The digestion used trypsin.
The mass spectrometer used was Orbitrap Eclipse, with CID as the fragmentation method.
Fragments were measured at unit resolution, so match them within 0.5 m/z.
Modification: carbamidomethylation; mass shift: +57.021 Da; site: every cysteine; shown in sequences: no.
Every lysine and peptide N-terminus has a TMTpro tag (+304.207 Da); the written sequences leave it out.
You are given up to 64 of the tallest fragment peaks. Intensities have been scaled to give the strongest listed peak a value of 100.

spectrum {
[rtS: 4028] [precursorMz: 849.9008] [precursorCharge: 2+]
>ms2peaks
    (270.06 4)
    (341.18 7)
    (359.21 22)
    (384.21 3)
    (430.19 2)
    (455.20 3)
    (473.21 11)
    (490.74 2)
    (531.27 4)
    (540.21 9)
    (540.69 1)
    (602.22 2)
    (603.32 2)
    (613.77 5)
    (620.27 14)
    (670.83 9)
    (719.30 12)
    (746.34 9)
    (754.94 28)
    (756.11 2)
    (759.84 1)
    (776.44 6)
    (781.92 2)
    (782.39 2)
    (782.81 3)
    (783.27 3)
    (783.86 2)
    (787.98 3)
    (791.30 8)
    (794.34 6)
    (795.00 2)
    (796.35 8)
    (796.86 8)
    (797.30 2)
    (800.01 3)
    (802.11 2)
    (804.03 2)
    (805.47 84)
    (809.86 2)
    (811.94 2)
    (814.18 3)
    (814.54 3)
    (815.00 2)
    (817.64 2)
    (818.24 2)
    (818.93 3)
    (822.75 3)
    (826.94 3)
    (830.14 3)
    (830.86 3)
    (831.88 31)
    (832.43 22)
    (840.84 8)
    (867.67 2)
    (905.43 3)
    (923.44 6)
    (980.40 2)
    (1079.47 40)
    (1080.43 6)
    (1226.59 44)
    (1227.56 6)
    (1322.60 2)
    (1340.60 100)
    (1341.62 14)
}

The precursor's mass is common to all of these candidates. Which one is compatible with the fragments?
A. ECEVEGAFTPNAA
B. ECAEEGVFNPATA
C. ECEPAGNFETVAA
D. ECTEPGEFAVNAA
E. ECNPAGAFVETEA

B, peptide ECAEEGVFNPATA.

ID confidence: 99%
Fragment ions: {"y4": 359.21, "y5 +N": 473.21, "y6 +F": 620.27, "y7 +V": 719.30, "b4": 794.34, "b5 +E": 923.44, "b6 +G": 980.40, "b7 +V": 1079.47, "b8 +F": 1226.59, "b9 +N": 1340.60, "y4-18": 341.18, "y5-18": 455.20, "y6-18": 602.22, "y6-17": 603.32, "b9-18": 1322.60, "precursor-18^2": 840.84, "b7+i": 1080.43, "b8+i": 1227.56, "b9+i": 1341.62}